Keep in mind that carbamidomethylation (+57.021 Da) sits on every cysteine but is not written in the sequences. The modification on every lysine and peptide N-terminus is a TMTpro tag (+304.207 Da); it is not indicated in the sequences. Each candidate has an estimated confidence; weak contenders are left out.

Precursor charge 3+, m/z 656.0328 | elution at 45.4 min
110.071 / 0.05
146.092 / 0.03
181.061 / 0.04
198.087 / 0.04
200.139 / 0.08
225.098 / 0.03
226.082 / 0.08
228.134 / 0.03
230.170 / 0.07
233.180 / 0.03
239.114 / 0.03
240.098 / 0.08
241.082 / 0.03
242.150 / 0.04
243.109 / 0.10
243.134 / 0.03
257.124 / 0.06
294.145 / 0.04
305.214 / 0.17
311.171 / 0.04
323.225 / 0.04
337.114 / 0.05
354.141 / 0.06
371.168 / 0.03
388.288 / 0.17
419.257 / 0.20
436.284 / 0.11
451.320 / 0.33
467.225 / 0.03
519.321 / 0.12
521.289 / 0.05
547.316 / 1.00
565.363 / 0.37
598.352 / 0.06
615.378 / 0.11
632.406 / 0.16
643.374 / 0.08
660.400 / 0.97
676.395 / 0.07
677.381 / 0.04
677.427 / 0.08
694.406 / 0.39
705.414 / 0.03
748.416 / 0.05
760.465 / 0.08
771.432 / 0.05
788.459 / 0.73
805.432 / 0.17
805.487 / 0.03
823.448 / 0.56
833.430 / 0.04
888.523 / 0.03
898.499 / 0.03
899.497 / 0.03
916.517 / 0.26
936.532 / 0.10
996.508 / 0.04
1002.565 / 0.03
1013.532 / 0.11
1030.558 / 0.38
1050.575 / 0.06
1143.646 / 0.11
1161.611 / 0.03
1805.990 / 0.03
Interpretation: NQLQQNIEENK 99%
Modified residues: only the fixed ones
Monoisotopic mass: 1965.0776 Da
Share of listed intensity explained: 82%
Bond coverage: 10 of 10
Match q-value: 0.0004
Protein: Neurabin-1 (Ppp1r9a, O35867)
Protein positions: 717-727
Taxon: Rattus norvegicus
Precursor neutral mass: 1965.077 Da
Residues whose order the peaks leave open: none
Assigned peaks: 200.14 (internal NI-CO), 228.13 (internal NI), 242.15 (internal QL), 243.11 (internal QN), 243.13 (internal IE), 257.12 (internal QQ), 305.21 (tag ion), 371.17 (internal QQN), 419.26 (b1), 451.32 (y1), 519.32 (a2), 547.32 (b2), 565.36 (y2), 632.41 (a3), 643.37 (b3-NH3), 660.40 (b3), 676.40 (y3-H2O), 677.38 (y3-NH3), 694.41 (y3), 760.47 (a4), 771.43 (b4-NH3), 788.46 (b4), 805.43 (y4-H2O), 823.45 (y4), 888.52 (a5), 898.50 (b5-H2O), 899.50 (b5-NH3), 916.52 (b5), 936.53 (y5), 1002.57 (a6), 1013.53 (b6-NH3), 1030.56 (b6), 1050.58 (y6), 1143.65 (b7), 1161.61 (y7-NH3)

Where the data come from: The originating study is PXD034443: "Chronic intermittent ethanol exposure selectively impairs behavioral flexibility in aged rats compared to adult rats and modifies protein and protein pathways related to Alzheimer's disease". The sample analysed here came from Rattus norvegicus. Experimental condition: material: hippocampus; time: young adult (8 weeks old at start); tmt mix: ethanol gavage and water gavage rats; fraction: 20. Protein cleavage by trypsin. Note that the instrument was Q Exactive HF.